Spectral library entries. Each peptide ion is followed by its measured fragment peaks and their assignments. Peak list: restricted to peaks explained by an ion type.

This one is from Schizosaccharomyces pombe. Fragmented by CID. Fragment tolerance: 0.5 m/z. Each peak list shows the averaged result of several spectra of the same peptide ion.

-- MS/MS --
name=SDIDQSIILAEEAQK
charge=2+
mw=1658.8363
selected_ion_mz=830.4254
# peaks
346.20,7.6 [y3]
431.20,4.7 [b4]
457.30,6.7 [y4-18]
475.30,27.1 [y4]
559.30,8.9 [b5]
586.40,7.9 [y5-18]
604.30,59.0 [y5]
605.40,5.1 [y5 isotope]
628.30,5.4 [b6-18]
646.40,7.3 [b6]
675.30,83.6 [y6]
676.40,7.4 [y6 isotope]
741.40,20.1 [b7-18]
742.40,8.0 [b7-18 isotope]
759.40,23.4 [b7]
788.40,84.0 [y7]
789.40,10.5 [y7 isotope]
854.40,16.4 [b8-18]
872.40,28.3 [b8]
901.50,100.0 [y8]
902.50,13.2 [y8 isotope]
967.50,18.6 [b9-18]
985.40,34.4 [b9]
986.50,5.0 [b9 isotope]
1014.60,26.0 [y9]
1015.60,6.9 [y9 isotope]
1038.60,15.2 [b10-18]
1056.50,33.8 [b10]
1057.50,7.2 [b10 isotope]
1101.60,30.6 [y10]
1102.60,6.3 [y10 isotope]
1185.50,24.5 [b11]
1314.50,11.2 [b12]
1344.60,10.1 [y12]
1385.70,11.2 [b13]
1513.60,20.1 [b14]
1514.60,5.5 [b14 isotope]
Confidence: very strong

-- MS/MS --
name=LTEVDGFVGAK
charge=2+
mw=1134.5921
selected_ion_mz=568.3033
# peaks
187.20,5.3 [a2]
197.10,5.5 [b2-18]
215.10,11.9 [b2]
275.20,9.6 [y3]
326.20,13.0 [b3-18]
344.20,7.8 [b3]
347.20,2.2 [y7^2]
374.30,8.4 [y4]
415.30,5.9 [a4]
425.30,5.2 [b4-18]
443.30,14.6 [b4]
444.30,2.6 [b4 isotope]
511.90,9.2 [y10^2]
521.30,5.2 [y5]
522.40,2.1 [y5 isotope]
540.30,4.8 [b5-18]
559.40,100.0 [precursor-18^2]
578.30,17.6 [y6]
579.30,3.2 [y6 isotope]
693.30,66.0 [y7]
694.40,11.4 [y7 isotope]
744.40,2.5 [b7-18]
762.40,2.8 [b7]
792.40,46.2 [y8]
793.50,9.0 [y8 isotope]
843.50,3.5 [b8-18]
861.50,5.4 [b8]
903.40,5.1 [y9-18]
921.40,89.3 [y9]
922.50,17.8 [y9 isotope]
989.40,3.4 [b10]
1022.50,7.1 [y10]
1023.60,2.3 [y10 isotope]
Confidence: very strong